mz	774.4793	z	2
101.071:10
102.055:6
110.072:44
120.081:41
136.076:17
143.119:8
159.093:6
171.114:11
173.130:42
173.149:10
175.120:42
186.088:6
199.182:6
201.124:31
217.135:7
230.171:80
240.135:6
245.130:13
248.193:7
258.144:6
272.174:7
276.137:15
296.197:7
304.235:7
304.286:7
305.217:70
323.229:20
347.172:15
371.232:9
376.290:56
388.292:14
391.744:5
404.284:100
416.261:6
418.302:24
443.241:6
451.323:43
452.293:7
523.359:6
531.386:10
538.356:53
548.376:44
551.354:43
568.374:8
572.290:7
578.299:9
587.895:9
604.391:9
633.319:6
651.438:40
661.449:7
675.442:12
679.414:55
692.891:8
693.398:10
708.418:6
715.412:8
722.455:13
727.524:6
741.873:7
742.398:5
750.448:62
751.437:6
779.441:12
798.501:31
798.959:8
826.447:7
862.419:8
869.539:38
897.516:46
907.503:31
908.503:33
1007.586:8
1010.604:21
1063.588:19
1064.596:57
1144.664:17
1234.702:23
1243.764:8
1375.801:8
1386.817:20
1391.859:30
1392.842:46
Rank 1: [+304.2071]-VFQAFLSK[+304.2071] - firm
Formula: C62[13C]14H120N12[15N]4O17; Matched intensity: 44%; Protein: Plexin-C1 (Plxnc1, Q9QZC2); Position in protein: 1243-1250; Taxon: Mus musculus; Stretches of unproven order: none
Fragment ions: {"101.071": "immonium Q", "120.081": "immonium F", "305.217": "cleaved tag", "347.172": "int(FQA)", "376.290": "a1", "404.284": "b1", "451.323": "y1", "523.359": "a2", "538.356": "y2", "551.354": "b2", "651.438": "y3", "679.414": "b3", "722.455": "a4", "750.448": "b4", "798.501": "y4", "869.539": "y5", "897.516": "b5", "1010.604": "b6", "1144.664": "y7"}

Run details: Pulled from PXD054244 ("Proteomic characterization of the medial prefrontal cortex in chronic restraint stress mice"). The sample was prepared from Mus musculus. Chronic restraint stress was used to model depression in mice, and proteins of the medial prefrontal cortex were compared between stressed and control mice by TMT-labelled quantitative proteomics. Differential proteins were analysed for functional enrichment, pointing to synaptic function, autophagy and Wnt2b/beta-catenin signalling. Recorded for this sample: material: medial prefrontal cortex. Digestion protease: trypsin. Which instrument? Orbitrap Fusion Lumos.